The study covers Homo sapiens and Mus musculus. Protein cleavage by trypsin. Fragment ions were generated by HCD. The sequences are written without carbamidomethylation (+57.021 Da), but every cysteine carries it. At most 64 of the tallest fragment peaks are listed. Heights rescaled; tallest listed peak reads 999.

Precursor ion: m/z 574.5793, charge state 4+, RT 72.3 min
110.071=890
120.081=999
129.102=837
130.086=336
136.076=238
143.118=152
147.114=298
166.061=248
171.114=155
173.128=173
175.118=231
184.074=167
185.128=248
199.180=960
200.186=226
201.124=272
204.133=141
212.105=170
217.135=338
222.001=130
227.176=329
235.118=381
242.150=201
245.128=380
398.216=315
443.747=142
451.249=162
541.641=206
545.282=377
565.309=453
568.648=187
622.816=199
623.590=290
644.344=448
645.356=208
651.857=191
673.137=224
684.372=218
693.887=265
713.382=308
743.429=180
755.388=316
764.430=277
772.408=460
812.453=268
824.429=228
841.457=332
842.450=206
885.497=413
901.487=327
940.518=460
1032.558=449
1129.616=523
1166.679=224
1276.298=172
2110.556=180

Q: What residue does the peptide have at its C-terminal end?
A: Residue: lysine (K).

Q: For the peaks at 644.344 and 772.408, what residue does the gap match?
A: The peaks are 128.064 apart, matching glutamine (Q) with residue mass 128.059.

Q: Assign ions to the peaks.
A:
mz,ion
110.07,Imm-H
120.08,Imm-F
129.10,y1-H2O
130.09,y1-NH3
143.12,int(GI-CO)
147.11,y1
171.11,int(GI)
173.13,int(IS-CO)
185.13,int(AI)
199.18,a2
200.19,a2 13C
201.12,int(IS)
204.13,y2
217.14,int(PF-CO)
227.18,b2
242.15,int(LQ)
245.13,int(PF)
398.22,y4
545.28,y5
565.31,y10++
644.34,y6
755.39,y7-NH3
772.41,y7
885.50,y8
1032.56,y9
1129.62,y10
1166.68,b11

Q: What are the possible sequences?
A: LLQAISRDGIVPFLQVFGHGK
P(correct): 0.99

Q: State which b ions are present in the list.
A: b2 and b11.

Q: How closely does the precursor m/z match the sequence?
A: Theoretical m/z 574.5798; mass error -0.8 ppm.

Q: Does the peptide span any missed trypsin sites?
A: 1: after R7.

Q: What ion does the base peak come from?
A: The signal at m/z 120.081 corresponds to Imm-F, namely the immonium ion of phenylalanine.